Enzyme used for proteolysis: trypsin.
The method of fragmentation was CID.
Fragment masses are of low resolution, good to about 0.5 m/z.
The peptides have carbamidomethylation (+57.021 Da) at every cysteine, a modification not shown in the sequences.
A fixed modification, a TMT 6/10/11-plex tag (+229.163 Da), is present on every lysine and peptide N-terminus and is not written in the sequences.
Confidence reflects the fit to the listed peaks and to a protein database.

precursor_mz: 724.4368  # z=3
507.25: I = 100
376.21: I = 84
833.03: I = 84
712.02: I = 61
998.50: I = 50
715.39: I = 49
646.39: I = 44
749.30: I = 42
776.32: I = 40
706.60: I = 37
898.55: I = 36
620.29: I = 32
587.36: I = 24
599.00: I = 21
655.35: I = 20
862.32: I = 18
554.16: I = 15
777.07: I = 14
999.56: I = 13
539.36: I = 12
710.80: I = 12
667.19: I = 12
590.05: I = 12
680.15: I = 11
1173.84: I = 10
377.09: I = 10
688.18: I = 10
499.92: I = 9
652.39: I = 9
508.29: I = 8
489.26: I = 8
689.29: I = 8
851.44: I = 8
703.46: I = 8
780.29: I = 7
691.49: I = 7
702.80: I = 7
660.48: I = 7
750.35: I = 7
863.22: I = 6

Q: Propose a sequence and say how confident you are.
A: PLVIQAM(ox)PTLIELMK
Certainty: almost certain, 99%

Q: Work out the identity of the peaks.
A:
* 376.21 = y1
* 377.09 = y1 M+1
* 489.26 = y2-H2O
* 499.92 = b7^2
* 507.25 = y2
* 508.29 = y2 M+1
* 539.36 = b3 or b8-H2O^2
* 587.36 = y8^2
* 590.05 = b9-H2O^2
* 599.00 = b9^2
* 620.29 = y3
* 646.39 = b10-H2O^2
* 652.39 = b4
* 655.35 = b10^2
* 702.80 = b11-H2O^2
* 712.02 = b11^2
* 749.30 = y4
* 750.35 = y4 M+1
* 776.32 = b12^2
* 833.03 = b13^2
* 851.44 = b6
* 862.32 = y5
* 863.22 = y5 M+1
* 898.55 = b14^2
* 998.50 = b7
* 999.56 = b7 M+1

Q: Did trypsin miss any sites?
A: Zero.

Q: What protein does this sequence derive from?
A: Importin subunit beta-1 (KPNB1, Q14974), residues 404 to 418.